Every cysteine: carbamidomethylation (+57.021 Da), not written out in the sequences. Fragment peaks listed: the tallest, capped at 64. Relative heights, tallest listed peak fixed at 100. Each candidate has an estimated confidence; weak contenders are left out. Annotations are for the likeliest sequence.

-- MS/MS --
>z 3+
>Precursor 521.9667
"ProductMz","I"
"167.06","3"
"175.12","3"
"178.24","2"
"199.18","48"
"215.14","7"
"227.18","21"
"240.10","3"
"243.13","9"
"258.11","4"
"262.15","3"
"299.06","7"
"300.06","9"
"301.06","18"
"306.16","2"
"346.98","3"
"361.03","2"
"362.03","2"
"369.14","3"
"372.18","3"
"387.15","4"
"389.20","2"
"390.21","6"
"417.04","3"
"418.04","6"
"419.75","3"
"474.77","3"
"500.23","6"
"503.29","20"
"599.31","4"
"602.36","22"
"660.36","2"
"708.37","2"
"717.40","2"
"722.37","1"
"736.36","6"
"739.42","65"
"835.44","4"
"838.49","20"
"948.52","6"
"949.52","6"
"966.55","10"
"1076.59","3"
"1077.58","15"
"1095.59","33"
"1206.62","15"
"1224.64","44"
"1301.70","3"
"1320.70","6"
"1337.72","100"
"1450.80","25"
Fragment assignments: y1 +R 175.12, y2 +S 262.15, y3 +Q 390.21, y4 +L 503.29, y5 +V 602.36, y6 +H 739.42, y7 +V 838.49, y7++ 419.75, y8 +Q 966.55, y9 +E 1095.59, y10 +E 1224.64, y11 +L 1337.72, y12 +L 1450.80, b2 +LL 227.18, y8-NH3 949.52, y8-H2O++ 474.77, y9-H2O 1077.58, y10-H2O 1206.62, y11-NH3 1320.70, y11-H2O++ 660.36, a2 199.18, internal LE-CO 215.14, internal EQ-H2O 240.10, internal LE 243.13, internal EQ 258.11, internal EEQ-H2O 369.14, internal LEE 372.18, internal EEQ 387.15, internal LEEQ 500.23
Interpretation: LLLEEQVHVLQSR
Match probability: 99%
Molecular formula: C69H118N20O21; Mass error: +0.1 ppm; Intensity explained: 85%; Bonds covered: 12 of 12; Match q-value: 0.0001; Protein match: Mitotic spindle assembly checkpoint protein MAD1 (LOC113504159, A0A7E5WPQ0); Organism: Trichoplusia ni

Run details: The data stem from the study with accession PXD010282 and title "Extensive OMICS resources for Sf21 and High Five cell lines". Organisms in this study: Spodoptera frugiperda and Trichoplusia ni. Experimental condition: strain: High Five; material: cells; extract: tryptic peptides, high pH reversed-phase prefractionated; method: MaxQuant Andromeda peak list, HCD FTMS. The protease here was trypsin. The peak lists were processed by MaxQuant, which moves fragments of known charge to their 1+ m/z.